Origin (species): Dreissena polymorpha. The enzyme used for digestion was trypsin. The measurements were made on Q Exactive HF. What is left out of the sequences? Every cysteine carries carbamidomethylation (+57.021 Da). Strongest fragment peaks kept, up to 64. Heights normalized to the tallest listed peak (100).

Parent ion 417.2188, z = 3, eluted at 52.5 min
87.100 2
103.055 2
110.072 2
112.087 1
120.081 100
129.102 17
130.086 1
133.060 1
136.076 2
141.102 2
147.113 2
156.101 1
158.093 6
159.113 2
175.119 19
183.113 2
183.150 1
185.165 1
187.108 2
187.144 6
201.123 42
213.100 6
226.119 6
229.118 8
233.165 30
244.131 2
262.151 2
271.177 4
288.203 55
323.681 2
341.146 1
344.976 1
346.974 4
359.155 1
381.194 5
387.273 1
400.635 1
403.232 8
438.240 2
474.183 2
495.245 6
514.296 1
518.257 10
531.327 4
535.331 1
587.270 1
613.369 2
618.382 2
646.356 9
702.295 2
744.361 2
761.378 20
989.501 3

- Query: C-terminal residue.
  R, that is, arginine.

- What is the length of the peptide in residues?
  Its length is 10 residues.

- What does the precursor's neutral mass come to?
  1248.635 Da, found by subtracting 1.00728 from the m/z and multiplying the difference by 3.

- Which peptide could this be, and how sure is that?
  1. FIDIDKDDLR, probability 99%

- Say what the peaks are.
  y1 = 175.12; y2 = 288.20; y3 = 403.23; y4 = 518.26; y5 = 646.36; y5^2 = 323.68; y6 = 761.38; y6^2 = 381.19; y8 = 989.50; y8^2 = 495.25; y1-NH3 = 158.09; y2-NH3 = 271.18; y6-NH3 = 744.36; a2 = 233.17; int. ID-CO = 201.12; int. ID = 229.12; int. DK = 244.13; int. DKD = 359.16; int. DKDD = 474.18; Imm-R-NH3 = 112.09; Imm-F = 120.08

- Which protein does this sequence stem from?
  Alpha-2-macroglobulin (DPMN_107739, A0A9D4K7I7), residues 1201 to 1210 (other genes whose proteins hold it: 2).

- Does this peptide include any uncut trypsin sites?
  1 found, after K6.